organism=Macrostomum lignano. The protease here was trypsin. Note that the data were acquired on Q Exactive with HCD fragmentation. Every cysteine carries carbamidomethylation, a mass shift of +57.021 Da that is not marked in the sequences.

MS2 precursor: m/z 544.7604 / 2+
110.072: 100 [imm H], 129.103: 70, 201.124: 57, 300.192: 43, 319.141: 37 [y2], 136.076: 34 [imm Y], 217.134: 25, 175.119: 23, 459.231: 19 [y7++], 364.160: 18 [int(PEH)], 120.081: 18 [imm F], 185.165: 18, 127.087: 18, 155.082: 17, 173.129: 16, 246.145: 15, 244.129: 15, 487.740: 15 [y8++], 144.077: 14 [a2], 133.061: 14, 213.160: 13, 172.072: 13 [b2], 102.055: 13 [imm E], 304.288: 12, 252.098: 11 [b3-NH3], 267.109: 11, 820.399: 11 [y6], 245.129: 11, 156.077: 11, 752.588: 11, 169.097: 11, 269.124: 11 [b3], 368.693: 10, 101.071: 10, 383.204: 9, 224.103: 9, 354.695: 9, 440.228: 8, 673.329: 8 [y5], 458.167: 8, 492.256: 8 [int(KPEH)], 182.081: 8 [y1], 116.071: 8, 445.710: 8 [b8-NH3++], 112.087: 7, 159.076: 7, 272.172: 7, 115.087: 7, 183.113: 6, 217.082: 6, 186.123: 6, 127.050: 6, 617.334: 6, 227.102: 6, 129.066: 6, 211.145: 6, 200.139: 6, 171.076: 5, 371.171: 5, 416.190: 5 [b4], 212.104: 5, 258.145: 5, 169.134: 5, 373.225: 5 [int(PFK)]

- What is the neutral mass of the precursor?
  1087.506 Da, i.e. (m/z − 1.00728) × 2.

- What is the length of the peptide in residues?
  9 residues in total.

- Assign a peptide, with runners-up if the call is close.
  NGPFKPEHY
Assignment confidence: 99%
Runners-up: none in contention

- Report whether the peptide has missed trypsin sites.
  None present.

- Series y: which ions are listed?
  y1, y2, y5, y6, y7 and y8.

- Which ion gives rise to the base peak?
  Ion imm H is the peak at m/z 110.072: the immonium ion of histidine.

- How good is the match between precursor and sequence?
  Theoretical m/z = 544.7616, thus error = -2.2 ppm.